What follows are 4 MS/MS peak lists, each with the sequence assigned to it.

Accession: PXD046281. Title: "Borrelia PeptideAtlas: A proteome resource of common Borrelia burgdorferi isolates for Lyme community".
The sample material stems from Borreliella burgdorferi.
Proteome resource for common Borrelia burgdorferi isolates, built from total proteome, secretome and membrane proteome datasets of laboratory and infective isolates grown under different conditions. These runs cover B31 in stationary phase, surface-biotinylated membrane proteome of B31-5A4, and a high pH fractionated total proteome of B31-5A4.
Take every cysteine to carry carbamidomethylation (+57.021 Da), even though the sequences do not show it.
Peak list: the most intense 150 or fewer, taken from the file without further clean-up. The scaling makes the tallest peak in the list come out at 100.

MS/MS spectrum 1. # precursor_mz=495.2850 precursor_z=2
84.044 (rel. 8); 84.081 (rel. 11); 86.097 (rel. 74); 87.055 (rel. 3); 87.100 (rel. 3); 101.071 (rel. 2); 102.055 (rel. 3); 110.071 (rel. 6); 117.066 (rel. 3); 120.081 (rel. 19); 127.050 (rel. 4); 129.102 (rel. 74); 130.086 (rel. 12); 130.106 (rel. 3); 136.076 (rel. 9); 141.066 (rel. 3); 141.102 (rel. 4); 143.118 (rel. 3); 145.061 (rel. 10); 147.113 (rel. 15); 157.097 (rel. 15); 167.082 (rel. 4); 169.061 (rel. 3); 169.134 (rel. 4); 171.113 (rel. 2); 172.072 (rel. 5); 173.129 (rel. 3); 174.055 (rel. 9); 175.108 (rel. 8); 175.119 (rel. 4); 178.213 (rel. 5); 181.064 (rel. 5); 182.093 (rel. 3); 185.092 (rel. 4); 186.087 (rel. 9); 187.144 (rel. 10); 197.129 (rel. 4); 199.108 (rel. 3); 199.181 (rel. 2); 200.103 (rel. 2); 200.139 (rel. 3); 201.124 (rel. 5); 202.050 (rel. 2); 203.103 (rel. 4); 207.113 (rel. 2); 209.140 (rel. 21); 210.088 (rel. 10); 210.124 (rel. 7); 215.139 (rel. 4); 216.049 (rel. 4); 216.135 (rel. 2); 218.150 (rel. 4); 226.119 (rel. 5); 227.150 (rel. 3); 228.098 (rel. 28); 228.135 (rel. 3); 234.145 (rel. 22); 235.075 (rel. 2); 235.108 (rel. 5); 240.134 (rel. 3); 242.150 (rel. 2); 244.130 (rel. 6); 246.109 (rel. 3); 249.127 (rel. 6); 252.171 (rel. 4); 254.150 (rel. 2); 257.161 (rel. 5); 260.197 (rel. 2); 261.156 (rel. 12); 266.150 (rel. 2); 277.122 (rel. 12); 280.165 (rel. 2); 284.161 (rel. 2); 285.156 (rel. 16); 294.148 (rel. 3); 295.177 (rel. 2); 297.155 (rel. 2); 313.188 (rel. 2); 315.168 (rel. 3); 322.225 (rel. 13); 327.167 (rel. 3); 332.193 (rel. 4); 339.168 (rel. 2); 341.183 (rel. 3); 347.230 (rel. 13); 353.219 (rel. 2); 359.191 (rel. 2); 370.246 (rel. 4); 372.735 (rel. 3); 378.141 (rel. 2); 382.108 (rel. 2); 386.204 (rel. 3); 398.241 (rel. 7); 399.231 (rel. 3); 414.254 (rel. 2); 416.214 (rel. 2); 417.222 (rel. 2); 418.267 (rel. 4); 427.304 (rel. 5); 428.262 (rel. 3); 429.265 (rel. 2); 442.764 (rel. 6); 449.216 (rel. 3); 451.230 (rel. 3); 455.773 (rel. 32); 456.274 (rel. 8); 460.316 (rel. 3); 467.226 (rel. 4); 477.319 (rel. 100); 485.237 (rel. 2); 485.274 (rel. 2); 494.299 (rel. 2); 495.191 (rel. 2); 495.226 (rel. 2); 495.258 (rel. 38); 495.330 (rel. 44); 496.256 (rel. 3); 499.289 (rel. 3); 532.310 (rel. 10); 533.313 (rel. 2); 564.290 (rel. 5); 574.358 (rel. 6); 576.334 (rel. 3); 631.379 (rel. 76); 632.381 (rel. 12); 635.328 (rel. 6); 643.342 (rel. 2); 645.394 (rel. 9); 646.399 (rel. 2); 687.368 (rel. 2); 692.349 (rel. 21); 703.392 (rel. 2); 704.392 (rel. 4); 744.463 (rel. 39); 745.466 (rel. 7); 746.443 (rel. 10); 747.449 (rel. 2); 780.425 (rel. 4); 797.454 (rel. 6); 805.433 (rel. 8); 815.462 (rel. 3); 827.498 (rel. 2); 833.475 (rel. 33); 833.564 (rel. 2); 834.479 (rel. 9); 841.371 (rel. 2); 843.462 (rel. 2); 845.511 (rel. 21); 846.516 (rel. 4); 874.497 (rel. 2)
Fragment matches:
147.113  y1
234.145  y2
347.230  y3
460.316  y4
574.358  y5
631.379  y6
744.463  y7
372.735  y7++
845.511  y8
129.102  y1-H2O
130.086  y1-NH3
216.135  y2-H2O
827.498  y8-H2O
414.254  y8-H2O++
285.156  int LGN
386.204  int TLGN
398.241  int LGNI
84.081  imm(K-NH3)
86.097  imm(L/I)
87.055  imm(N)
87.100  imm(L/I) isotope
130.106  y1-H2O isotope
632.381  y6 isotope
745.466  y7 isotope
846.516  y8 isotope
Hits:
* [+42.0106]-TTLGNILSK picked at isotope +1: highly likely
Elemental formula: C43H77N11O15 | Calculated monoisotopic mass: 987.5601 Da

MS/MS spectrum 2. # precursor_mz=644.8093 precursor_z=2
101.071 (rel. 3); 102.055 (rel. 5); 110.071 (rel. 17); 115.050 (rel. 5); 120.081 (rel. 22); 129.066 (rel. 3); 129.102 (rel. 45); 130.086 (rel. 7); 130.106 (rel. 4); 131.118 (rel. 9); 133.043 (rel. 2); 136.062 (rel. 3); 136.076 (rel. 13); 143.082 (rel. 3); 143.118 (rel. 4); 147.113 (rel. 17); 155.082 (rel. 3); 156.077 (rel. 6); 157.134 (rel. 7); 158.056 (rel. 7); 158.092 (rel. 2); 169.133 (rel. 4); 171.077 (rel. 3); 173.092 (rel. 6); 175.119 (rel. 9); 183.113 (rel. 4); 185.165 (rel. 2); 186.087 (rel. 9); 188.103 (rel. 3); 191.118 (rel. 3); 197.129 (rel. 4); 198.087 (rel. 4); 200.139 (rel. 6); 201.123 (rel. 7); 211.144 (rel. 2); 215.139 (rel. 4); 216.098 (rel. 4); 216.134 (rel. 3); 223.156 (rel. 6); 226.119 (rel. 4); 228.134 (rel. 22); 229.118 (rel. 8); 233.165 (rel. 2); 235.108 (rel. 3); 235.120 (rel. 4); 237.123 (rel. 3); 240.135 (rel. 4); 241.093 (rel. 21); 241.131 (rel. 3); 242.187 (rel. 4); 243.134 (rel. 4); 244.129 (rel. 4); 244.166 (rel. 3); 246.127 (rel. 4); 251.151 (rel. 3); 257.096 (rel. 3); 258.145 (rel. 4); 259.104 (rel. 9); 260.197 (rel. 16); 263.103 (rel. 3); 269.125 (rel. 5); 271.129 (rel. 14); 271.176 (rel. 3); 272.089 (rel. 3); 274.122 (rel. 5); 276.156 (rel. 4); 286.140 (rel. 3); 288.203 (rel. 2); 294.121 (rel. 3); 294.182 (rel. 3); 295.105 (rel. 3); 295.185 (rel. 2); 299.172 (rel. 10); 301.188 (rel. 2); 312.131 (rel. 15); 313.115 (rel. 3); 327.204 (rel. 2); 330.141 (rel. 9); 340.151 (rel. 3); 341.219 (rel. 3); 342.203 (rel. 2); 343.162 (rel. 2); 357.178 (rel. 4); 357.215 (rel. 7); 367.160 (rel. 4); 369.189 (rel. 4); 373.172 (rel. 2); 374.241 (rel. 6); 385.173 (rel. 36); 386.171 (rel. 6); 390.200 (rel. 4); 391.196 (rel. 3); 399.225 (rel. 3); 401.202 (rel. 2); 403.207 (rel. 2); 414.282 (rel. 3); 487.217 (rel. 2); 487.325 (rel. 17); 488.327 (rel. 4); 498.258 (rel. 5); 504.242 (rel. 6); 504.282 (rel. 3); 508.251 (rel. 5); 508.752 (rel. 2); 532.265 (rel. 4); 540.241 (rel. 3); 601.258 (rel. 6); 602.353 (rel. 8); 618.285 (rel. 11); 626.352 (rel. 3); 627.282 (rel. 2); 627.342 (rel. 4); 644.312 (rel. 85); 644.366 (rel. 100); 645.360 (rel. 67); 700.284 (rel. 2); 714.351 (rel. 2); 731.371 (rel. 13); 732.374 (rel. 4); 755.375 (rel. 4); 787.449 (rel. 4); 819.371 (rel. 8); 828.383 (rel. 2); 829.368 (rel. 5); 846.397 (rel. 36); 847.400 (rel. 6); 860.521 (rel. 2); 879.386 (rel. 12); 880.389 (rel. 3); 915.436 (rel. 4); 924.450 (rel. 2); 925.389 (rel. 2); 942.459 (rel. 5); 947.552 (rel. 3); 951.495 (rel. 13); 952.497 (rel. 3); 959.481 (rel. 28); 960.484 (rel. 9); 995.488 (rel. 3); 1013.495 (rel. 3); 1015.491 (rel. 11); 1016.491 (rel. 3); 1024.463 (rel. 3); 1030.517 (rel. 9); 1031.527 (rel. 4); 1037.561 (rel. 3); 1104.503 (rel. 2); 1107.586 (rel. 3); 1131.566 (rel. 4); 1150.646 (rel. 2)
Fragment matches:
147.113  y1
276.156  y2
390.200  y3
504.242  y4
618.285  y5
731.371  y6
846.397  y7
959.481  y8
1030.517  y9
1131.566  y10
129.102  y1-H2O
130.086  y1-NH3
258.145  y2-H2O
373.172  y3-NH3
487.217  y4-NH3
601.258  y5-NH3
828.383  y7-H2O
829.368  y7-NH3
942.459  y8-NH3
342.203  int LDL
343.162  int DLN
401.202  int TALD
102.055  imm(E)
130.106  y1-H2O isotope
732.374  y6 isotope
847.400  y7 isotope
960.484  y8 isotope
1031.527  y9 isotope
Hits:
* [+42.0106]-N[+0.9840]TALDLNNNEK: almost certain
Elemental formula: C52H85N15O23 | Calculated monoisotopic mass: 1287.5943 Da | Mass error: +7.6 ppm

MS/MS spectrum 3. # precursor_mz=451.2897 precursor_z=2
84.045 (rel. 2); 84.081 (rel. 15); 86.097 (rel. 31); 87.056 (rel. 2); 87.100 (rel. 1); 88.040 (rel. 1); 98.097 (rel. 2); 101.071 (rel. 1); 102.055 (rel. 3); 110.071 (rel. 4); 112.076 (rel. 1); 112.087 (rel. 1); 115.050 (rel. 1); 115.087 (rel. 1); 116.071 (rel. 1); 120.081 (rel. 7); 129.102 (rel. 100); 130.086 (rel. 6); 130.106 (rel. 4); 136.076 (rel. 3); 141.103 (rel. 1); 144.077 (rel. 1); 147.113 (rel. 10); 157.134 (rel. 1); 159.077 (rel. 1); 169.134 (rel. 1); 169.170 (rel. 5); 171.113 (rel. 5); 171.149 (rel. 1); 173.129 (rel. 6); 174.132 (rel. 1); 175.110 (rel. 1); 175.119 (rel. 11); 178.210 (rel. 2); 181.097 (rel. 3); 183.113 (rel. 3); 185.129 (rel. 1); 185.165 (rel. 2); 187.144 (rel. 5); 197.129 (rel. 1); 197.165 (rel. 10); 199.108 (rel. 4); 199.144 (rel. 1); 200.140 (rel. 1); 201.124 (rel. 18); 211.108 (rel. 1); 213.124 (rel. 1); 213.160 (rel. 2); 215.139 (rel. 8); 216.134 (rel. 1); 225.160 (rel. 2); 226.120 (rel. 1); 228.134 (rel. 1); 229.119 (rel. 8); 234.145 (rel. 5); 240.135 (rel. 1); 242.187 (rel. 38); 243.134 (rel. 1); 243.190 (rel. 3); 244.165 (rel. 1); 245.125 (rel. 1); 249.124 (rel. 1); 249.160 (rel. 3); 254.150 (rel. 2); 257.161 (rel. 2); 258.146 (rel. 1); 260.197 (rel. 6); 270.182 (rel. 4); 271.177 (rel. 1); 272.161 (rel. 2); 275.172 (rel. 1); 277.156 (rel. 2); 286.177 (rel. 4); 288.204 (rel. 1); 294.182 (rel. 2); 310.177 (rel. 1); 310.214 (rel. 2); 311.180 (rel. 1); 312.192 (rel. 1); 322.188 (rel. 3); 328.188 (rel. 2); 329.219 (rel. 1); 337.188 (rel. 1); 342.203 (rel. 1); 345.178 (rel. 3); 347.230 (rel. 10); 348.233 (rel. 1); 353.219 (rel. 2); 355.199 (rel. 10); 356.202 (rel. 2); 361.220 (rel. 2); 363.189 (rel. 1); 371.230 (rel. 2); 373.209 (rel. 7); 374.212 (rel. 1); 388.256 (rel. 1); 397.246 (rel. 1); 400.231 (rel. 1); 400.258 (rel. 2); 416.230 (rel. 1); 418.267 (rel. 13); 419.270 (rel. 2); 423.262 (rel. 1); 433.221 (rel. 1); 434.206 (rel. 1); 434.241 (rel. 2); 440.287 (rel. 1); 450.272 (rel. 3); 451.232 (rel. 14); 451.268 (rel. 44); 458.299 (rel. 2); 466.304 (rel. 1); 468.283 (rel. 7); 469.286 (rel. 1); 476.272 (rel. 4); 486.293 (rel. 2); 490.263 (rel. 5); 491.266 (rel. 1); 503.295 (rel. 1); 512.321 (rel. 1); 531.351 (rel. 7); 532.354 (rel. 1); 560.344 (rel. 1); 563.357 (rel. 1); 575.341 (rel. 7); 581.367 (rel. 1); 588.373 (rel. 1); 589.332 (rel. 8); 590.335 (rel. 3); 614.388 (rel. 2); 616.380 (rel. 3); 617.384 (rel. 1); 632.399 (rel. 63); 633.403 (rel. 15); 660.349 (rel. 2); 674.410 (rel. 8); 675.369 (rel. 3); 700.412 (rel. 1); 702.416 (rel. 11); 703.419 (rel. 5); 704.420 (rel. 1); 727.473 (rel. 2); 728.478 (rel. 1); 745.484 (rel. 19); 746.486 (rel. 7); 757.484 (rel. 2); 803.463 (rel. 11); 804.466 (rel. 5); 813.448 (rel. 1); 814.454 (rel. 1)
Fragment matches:
147.113  y1
260.197  y2
347.230  y3
418.267  y4
531.351  y5
632.399  y6
745.484  y7
129.102  y1-H2O
130.086  y1-NH3
242.187  y2-H2O
329.219  y3-H2O
400.258  y4-H2O
201.124  y4-NH3++
614.388  y6-H2O
727.473  y7-H2O
254.150  int IAS-H2O
272.161  int IAS
286.177  int TIA
373.209  int TIAS
84.081  imm(K-NH3)
86.097  imm(L/I)
87.100  imm(L/I) isotope
130.106  y1-H2O isotope
243.190  y2-H2O isotope
348.233  y3 isotope
374.212  int TIAS isotope
419.270  y4 isotope
532.354  y5 isotope
633.403  y6 isotope
728.478  y7-H2O isotope
746.486  y7 isotope
Hits:
* [+42.0106]-IITIASLK picked at isotope +1: highly likely
Elemental formula: C42H77N9O12 | Calculated monoisotopic mass: 899.5692 Da

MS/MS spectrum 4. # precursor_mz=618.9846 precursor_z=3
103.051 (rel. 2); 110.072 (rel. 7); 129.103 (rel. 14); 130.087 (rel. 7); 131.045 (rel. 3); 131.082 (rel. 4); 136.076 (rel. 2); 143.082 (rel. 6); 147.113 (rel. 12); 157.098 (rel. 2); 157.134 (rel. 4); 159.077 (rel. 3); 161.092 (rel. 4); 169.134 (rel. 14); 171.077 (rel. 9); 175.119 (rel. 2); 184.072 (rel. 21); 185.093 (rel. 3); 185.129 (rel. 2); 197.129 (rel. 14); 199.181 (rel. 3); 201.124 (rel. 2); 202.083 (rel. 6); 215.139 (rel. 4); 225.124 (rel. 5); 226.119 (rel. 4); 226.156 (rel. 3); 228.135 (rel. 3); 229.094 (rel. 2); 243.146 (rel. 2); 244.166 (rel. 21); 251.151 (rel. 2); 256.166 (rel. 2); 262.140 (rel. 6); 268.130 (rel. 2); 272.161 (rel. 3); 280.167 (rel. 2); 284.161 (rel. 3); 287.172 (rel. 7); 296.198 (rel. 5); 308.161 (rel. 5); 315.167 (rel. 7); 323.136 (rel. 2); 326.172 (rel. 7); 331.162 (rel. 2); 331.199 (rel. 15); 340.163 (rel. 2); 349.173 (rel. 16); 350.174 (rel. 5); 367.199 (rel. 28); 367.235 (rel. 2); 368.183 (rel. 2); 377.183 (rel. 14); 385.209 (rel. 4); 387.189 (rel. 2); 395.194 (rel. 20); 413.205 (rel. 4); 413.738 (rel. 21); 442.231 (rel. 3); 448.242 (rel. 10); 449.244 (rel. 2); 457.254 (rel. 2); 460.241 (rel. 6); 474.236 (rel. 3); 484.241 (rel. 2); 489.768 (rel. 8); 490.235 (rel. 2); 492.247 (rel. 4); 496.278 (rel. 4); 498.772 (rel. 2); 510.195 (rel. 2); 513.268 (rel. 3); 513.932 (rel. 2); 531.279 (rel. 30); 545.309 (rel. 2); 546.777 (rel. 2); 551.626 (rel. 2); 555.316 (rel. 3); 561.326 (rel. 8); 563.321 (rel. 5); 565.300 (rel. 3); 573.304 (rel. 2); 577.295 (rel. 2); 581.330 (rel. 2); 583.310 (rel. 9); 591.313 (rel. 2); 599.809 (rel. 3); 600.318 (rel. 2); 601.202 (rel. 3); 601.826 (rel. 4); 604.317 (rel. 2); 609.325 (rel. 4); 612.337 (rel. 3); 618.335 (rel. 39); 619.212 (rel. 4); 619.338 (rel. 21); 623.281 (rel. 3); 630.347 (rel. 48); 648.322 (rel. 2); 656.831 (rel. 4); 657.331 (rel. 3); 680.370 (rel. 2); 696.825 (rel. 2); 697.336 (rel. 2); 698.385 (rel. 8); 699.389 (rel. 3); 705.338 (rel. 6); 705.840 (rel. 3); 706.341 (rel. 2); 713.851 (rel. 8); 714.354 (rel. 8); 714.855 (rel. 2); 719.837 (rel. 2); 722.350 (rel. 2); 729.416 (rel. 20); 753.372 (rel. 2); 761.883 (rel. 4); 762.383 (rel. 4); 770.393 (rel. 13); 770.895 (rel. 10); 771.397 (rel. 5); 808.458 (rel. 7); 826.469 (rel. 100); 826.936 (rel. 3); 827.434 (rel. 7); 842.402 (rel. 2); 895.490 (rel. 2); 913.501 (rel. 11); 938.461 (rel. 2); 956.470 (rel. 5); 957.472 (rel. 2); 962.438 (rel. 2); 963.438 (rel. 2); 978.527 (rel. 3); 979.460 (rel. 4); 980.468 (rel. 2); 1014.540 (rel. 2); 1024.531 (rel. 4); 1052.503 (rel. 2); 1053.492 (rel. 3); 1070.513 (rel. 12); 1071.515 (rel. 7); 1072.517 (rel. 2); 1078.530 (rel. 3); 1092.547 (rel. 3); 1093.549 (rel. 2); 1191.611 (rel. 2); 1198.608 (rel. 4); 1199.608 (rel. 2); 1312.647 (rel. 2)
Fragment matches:
147.113  y1
262.140  y2
349.173  y3
448.242  y4
561.326  y5
698.385  y6
827.434  y7
956.470  y8
1070.513  y9
1198.608  y10
599.809  y10++
1312.647  y11
656.831  y11++
713.851  y12++
770.393  y13++
513.932  y13+++
826.936  y14++
551.626  y14+++
129.103  y1-H2O
130.087  y1-NH3
331.162  y3-H2O
272.161  y5-H2O++
680.370  y6-H2O
938.461  y8-H2O
1052.503  y9-H2O
1053.492  y9-NH3
648.322  y11-NH3++
705.338  y12-NH3++
761.883  y13-NH3++
510.195  int NEEH
110.072  imm(H)
350.174  y3 isotope
449.244  y4 isotope
600.318  y10++ isotope
657.331  y11++ isotope
699.389  y6 isotope
705.840  y12-NH3++ isotope
706.341  y12-NH3++ 2nd isotope
714.354  y12++ isotope
714.855  y12++ 2nd isotope
762.383  y13-NH3++ isotope
770.895  y13++ isotope
771.397  y13++ 2nd isotope
957.472  y8 isotope
1071.515  y9 isotope
1072.517  y9 2nd isotope
1199.608  y10 isotope
Hits:
* [+42.0106]-SAILNNKNEEHLVSDK picked at isotope +2: almost certain
Elemental formula: C78H129N23O29 | Calculated monoisotopic mass: 1851.9327 Da